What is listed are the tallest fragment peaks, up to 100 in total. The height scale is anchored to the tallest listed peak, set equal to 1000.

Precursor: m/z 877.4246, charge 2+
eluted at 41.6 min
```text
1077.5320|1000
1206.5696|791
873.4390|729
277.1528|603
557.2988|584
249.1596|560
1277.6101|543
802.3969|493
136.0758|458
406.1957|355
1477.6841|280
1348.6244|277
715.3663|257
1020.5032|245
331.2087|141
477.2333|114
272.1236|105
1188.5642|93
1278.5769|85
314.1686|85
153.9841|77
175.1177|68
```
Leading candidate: YLEAAEGFASGTPEGVR
Probability: 0.99
Modified residues: none | Share of listed intensity explained: 98% | Backbone bonds with an ion: 12 of 16 | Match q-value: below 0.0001 | Protein: Fido domain-containing protein (RAM_45225, A0A9R0P781) | Position in protein: 199-215 | Taxon: Amycolatopsis mediterranei
Identified fragments: imm. Y = 136.0758; y1 = 175.1177; a2 = 249.1596; internal EAA = 272.1236; b2 = 277.1528; internal LEA = 314.1686; y3 = 331.2087; b3 = 406.1957; b4 = 477.2333; y5 = 557.2988; y7 = 715.3663; y8 = 802.3969; y9 = 873.4390; y10 = 1020.5032; y11 = 1077.5320; y12-H2O = 1188.5642; y12 = 1206.5696; y13 = 1277.6101; y14 = 1348.6244; y15 = 1477.6841

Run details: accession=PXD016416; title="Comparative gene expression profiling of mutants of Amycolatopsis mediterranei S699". The sample was taken from Amycolatopsis mediterranei S699. Conditions of this sample: material: cells. Digestion was done with trypsin. Acquisition instrument: Q Exactive.